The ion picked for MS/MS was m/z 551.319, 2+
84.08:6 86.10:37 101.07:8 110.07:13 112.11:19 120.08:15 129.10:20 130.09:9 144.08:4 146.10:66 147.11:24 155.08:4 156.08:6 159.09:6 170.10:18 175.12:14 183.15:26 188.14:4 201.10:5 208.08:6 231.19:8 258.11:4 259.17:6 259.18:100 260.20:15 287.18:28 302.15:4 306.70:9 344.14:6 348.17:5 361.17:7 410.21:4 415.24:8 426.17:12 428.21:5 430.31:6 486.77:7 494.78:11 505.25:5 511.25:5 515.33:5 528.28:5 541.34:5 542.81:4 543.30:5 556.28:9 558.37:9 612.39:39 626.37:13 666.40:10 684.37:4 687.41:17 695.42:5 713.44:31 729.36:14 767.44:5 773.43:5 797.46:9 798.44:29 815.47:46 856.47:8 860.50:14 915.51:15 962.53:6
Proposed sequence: [+26.0157]-IFQEQGIIK
Estimated probability: 80%
Observed mass: 1100.623 Da
Ion assignments: 259.18 a2; 815.47 y7; 86.10 Imm-L/I; 798.44 y7-NH3; 287.18 b2; 147.11 y1; 129.10 y1-H2O; 112.11 a1; 687.41 y6; 120.08 Imm-F; 260.20 y2; 729.36 b6; 797.46 y7-H2O; 130.09 y1-NH3; 558.37 y5; 415.24 b3; 101.07 Imm-Q; 84.08 Imm-K-NH3; 430.31 y4; 962.53 y8; 428.21 int. EQGI; 541.34 y5-NH3; 258.11 int. QE; 542.81 p-NH3(2+)

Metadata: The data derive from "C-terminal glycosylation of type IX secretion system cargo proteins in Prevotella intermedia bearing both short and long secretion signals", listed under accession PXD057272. Source organism: Prevotella intermedia ATCC 25611 = DSM 20706. The sample: strain: ATCC 25611; medium: brain-heart infusion and tryptic soy broth with hemin, vitamin K and cysteine; time: 24 h growth. Proteins were cut into peptides with trypsin. The peptides were measured on Orbitrap Fusion Lumos.